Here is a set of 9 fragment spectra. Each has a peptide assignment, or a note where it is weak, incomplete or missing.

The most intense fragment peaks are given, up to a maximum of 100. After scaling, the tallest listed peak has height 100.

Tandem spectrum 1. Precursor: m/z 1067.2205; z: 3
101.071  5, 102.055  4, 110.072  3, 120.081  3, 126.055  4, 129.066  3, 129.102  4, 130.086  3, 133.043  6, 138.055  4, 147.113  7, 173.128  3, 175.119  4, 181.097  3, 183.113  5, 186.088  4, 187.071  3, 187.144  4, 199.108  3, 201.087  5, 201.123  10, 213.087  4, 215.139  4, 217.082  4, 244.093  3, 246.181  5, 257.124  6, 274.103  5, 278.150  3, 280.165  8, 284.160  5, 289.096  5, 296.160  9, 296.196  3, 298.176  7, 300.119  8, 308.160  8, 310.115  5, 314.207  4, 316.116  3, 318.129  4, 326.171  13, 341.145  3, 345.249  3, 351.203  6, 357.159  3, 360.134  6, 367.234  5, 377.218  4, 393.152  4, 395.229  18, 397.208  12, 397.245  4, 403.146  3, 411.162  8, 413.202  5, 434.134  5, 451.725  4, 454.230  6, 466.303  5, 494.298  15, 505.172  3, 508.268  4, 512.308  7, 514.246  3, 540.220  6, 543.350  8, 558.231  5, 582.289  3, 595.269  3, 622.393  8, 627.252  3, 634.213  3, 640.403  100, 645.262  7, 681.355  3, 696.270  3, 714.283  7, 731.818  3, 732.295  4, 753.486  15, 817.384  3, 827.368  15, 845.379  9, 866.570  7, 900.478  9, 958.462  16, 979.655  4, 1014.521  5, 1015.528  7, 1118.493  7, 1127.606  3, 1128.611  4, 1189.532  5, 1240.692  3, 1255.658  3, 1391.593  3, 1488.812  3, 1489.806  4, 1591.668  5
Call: not identified

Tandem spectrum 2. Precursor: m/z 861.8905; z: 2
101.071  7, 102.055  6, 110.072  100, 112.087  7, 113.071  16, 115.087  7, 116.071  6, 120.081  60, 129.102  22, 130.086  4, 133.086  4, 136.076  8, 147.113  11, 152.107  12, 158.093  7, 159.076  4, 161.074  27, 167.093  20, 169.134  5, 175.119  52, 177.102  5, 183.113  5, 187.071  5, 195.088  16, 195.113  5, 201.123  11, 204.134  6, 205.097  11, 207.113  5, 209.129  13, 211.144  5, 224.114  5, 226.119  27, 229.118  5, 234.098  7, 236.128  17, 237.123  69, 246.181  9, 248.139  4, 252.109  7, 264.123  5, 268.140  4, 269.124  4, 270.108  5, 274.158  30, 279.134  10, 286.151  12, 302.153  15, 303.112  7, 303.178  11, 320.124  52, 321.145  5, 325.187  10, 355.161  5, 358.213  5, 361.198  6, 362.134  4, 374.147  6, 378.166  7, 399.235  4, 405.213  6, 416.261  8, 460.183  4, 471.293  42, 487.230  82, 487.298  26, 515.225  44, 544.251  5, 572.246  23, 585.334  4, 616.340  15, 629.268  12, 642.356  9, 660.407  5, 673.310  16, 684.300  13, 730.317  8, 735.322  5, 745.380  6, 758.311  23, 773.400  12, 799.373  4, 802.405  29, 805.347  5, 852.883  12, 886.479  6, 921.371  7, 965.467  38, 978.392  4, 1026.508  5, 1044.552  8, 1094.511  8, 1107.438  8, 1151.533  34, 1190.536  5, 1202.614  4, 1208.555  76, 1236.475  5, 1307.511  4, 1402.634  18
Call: unassigned

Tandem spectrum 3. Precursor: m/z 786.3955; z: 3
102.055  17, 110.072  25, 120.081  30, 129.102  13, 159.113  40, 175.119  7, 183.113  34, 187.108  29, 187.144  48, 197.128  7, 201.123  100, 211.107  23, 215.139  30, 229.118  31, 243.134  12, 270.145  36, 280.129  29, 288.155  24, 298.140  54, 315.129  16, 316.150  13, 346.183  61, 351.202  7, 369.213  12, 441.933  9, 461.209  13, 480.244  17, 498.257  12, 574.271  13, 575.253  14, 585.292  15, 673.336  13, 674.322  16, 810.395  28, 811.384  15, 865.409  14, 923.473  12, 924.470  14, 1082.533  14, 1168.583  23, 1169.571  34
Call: EVSVTIESSGTVSGTLHVNNGNR
Assignment confidence: probable
Ions assigned: a1 at 102.055, imm(H) at 110.072, int. VS-CO at 159.113, y1 at 175.119, int. VS at 187.108, int. TI-CO at 187.144, int. TI-H2O at 197.128, a2 at 201.123, b2-H2O at 211.107, int. TI at 215.139, b2 at 229.118, int. IE at 243.134, a3 at 288.155, b3-H2O at 298.140, b3 at 316.150, y3 at 346.183, b5-H2O at 498.257, y5 at 574.271, y6 at 673.336, y7 at 810.395, y8 at 923.473, y8 13C at 924.470, y11 at 1168.583

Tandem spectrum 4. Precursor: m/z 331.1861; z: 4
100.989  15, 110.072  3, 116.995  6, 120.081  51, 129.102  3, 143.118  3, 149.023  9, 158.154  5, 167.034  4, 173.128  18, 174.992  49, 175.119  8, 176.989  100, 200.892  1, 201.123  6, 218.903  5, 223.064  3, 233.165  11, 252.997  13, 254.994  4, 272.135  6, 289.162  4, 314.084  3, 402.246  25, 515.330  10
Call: no reliable match

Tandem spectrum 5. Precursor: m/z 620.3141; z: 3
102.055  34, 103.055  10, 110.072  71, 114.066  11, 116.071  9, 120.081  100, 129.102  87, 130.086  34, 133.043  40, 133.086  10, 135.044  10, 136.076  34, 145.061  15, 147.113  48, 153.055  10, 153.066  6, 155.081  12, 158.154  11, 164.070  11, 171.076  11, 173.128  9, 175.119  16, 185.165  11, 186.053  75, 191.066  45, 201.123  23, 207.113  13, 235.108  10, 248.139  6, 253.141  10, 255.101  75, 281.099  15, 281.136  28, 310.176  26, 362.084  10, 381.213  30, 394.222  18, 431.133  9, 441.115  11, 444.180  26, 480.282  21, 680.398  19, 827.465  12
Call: none found

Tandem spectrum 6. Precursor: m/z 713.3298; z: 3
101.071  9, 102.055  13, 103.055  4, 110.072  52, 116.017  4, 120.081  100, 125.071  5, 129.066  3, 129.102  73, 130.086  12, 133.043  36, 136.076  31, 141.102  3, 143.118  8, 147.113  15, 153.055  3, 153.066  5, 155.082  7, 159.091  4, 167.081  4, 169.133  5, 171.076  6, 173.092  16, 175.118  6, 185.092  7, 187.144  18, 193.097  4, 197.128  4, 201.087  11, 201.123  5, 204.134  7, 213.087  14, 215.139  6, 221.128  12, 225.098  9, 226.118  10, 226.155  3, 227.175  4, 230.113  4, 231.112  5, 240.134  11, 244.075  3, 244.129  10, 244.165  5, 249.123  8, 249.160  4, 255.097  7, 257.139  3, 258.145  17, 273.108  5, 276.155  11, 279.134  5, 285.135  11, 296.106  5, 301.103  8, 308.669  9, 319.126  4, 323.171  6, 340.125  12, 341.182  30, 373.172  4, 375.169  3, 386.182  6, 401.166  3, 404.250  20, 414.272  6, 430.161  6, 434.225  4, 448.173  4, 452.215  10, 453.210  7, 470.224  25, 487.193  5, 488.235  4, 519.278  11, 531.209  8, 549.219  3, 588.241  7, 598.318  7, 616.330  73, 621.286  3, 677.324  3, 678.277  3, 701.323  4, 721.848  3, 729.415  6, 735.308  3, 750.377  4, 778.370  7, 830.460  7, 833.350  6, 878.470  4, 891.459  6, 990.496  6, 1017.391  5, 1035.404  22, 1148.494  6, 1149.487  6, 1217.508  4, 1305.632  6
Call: no peptide assigned

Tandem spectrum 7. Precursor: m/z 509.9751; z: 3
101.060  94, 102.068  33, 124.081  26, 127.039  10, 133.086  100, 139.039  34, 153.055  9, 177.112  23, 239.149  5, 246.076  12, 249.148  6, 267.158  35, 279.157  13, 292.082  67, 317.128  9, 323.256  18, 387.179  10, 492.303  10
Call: no reliable match

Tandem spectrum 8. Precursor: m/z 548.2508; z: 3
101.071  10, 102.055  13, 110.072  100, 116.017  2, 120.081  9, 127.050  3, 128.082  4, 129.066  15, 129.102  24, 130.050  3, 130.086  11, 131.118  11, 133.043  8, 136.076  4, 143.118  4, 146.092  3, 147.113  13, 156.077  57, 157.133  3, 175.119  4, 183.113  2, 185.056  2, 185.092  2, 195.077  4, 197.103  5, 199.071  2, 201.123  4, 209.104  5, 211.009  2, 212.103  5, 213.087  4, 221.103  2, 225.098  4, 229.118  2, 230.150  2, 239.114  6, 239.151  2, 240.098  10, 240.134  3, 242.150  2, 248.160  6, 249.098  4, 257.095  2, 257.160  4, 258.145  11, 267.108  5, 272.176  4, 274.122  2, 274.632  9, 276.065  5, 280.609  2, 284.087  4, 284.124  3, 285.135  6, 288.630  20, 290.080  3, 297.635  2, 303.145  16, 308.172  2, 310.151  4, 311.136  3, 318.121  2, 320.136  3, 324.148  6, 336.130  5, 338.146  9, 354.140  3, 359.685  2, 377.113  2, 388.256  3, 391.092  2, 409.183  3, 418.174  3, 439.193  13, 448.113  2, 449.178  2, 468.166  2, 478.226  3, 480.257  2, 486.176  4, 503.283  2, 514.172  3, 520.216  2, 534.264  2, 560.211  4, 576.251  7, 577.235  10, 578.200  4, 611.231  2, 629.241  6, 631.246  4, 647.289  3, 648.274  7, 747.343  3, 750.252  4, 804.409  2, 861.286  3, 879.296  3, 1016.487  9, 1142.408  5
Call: LC(+57.02)ESHPDATEDLQK
Assignment confidence: probable
Ions assigned: imm(Q) at 101.071, imm(E) at 102.055, imm(H) at 110.072, y1-H2O at 129.102, y1-NH3 at 130.086, imm(C(cam)) at 133.043, y1 at 147.113, y2-H2O at 257.160, y2-NH3 at 258.145, b2 at 274.122, int. PDA at 284.124, int. ESH-H2O at 336.130, int. ESH at 354.140, int. C(+57.02)ES at 377.113, y3 at 388.256, y4 at 503.283, int. C(+57.02)ESH at 514.172, int. PDATED at 629.241, y7 at 804.409, y9 at 1016.487

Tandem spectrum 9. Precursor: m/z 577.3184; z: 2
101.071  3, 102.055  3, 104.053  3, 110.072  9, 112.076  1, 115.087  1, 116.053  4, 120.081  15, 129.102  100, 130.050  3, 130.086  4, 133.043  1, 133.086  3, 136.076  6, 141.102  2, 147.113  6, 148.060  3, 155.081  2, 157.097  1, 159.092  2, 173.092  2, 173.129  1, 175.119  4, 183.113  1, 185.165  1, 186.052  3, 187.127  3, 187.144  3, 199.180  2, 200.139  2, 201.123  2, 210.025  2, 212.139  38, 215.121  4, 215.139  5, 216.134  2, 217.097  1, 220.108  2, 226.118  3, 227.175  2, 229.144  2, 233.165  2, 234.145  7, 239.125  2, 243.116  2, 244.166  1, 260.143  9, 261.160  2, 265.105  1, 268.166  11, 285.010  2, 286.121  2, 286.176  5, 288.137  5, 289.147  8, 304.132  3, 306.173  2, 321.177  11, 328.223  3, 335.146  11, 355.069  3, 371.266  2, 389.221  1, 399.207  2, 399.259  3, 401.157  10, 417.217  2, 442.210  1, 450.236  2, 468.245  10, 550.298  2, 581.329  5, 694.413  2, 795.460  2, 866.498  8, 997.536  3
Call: none found

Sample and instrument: The analysed material came from Rattus norvegicus. Peptides were produced with trypsin as the protease.